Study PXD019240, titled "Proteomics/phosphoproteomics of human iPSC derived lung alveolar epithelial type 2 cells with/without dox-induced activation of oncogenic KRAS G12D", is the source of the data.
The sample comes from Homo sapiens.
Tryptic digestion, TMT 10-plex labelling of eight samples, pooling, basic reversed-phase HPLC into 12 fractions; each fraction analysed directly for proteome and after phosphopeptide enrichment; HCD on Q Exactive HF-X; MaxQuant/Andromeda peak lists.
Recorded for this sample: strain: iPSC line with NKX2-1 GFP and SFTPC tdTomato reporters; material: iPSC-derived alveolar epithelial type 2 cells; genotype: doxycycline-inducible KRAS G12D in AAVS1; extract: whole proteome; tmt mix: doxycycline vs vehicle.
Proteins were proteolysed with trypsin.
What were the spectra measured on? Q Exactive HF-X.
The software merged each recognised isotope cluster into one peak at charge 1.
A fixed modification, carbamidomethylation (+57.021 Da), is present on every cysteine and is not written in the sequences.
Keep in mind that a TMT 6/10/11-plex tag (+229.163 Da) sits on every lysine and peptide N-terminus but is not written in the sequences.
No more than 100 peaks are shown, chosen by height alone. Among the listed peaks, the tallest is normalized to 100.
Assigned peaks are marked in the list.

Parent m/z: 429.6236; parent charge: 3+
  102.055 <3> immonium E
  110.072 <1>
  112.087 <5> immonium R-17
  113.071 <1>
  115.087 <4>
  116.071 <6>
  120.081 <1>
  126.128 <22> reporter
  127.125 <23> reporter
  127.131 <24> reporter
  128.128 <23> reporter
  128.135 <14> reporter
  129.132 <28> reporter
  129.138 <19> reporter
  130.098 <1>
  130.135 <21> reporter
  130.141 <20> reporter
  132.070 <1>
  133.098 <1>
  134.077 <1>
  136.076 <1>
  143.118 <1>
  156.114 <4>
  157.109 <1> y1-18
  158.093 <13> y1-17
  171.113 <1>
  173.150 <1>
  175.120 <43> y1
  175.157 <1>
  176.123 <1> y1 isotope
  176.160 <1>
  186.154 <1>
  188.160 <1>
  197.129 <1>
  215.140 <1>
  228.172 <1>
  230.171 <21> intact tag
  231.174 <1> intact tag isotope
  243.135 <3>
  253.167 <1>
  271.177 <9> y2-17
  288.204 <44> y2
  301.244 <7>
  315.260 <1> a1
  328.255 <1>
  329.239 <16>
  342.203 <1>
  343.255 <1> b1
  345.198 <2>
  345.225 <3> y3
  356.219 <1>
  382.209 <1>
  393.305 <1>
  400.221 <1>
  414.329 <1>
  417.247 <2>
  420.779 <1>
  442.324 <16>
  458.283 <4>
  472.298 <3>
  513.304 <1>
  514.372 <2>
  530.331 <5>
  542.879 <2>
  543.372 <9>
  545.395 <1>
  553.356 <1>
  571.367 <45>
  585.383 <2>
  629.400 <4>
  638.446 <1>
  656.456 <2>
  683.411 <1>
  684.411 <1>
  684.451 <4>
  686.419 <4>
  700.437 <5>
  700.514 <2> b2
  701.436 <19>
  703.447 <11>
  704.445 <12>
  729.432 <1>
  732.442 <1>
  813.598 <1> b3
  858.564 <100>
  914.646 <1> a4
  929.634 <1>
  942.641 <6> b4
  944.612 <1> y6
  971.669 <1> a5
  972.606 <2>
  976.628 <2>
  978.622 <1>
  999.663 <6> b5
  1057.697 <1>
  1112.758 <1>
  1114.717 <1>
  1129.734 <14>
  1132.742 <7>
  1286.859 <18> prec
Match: LKLEGLR [60%]; alternatively LKGELLR [35%]; alternatively LEKLGLR [5%]
More than one sequence is compatible with the scan.